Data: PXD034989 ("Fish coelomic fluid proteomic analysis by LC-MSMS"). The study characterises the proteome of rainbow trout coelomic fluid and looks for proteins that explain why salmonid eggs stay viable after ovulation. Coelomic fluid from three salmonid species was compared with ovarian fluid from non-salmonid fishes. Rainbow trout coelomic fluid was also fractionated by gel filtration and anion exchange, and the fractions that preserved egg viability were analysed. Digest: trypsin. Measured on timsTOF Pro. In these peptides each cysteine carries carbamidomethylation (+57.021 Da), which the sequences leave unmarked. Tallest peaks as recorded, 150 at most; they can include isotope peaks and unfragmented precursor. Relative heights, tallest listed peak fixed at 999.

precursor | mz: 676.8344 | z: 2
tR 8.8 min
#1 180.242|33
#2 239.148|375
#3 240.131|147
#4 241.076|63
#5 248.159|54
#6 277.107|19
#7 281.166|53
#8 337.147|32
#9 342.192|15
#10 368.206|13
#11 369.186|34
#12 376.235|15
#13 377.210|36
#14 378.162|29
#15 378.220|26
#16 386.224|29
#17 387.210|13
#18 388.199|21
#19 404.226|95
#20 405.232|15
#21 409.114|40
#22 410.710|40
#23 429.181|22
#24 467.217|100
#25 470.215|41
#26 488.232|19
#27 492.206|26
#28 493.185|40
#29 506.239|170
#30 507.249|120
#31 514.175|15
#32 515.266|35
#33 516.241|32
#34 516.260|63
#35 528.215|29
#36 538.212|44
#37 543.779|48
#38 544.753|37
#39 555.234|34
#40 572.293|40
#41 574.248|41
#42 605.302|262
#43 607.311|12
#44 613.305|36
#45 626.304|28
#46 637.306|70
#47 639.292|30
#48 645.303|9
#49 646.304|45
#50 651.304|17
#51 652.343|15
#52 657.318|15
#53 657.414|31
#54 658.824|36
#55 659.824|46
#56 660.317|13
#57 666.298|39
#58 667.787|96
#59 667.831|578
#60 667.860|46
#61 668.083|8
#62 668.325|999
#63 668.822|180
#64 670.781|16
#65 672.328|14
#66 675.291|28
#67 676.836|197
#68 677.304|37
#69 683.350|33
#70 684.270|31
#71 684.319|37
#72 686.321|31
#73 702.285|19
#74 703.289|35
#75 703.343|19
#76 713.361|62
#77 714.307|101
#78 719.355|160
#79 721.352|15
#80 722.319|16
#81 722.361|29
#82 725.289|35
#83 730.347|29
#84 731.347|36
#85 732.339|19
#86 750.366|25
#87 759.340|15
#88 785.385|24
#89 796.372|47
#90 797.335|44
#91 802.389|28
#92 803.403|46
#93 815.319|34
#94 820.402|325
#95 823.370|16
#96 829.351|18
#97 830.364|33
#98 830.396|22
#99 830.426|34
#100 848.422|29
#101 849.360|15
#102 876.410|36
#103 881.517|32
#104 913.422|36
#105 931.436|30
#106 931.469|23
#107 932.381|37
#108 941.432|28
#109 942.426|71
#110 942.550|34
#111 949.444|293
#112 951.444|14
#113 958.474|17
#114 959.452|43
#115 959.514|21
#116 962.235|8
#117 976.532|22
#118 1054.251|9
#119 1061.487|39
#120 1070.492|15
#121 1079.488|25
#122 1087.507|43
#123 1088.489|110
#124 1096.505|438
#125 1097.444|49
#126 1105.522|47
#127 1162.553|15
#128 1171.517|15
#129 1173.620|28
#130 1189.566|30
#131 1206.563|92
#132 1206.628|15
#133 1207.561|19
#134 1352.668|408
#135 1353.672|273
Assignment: QKFETNVEETK
Reliability: 99%
Mods: none
Chemical formula: C58H93N15O22
Calculated mass: 1351.6620 Da
Cleavages seen: 9 of 10
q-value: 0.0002
Source protein: Apolipoprotein A-I-like (LOC113049064, A0A6P6K3S7)
Location: 170-180
Measured neutral mass: 1351.654 Da
Ion assignments:
248.159,y2
377.210,y3
506.239,y4
605.302,y5
719.355,y6
820.402,y7
410.710,y7^2
949.444,y8
1096.505,y9
404.226,b3
1105.522,b9
1206.563,b10
488.232,y4-H2O
802.389,y7-H2O
931.436,y8-H2O
1079.488,y9-NH3
239.148,b2-H2O
240.131,b2-NH3
386.224,b3-H2O
515.266,b4-H2O
516.241,b4-NH3
730.347,b6-H2O
731.347,b6-NH3
830.396,b7-NH3
958.474,b8-H2O
959.452,b8-NH3
1087.507,b9-H2O
1088.489,b9-NH3
544.753,b9-NH3^2
376.235,a3
667.831,p-H2O^2
668.325,p-NH3^2
676.836,p^2
1352.668,p
378.162,int. FET
492.206,int. FETN
405.232,b3 isotope
668.822,p-NH3^2 isotope
1207.561,b10 isotope
1353.672,p isotope